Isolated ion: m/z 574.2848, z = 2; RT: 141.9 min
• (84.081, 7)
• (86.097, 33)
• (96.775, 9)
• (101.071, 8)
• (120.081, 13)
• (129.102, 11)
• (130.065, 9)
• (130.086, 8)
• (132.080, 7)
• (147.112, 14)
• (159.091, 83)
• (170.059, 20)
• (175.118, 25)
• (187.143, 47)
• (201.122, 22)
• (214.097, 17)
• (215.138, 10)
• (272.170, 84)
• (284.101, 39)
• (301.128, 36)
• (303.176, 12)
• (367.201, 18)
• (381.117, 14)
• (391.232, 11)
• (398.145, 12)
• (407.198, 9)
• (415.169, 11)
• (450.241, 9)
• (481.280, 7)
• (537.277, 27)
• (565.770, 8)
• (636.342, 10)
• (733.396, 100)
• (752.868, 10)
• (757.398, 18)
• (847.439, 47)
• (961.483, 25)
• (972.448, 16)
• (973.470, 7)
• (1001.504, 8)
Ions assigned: nothing assigned
Ranking: no confident match
Neutral mass: 1146.555 Da

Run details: Digested with trypsin. Precursors were fragmented using HCD; instrument: Q Exactive.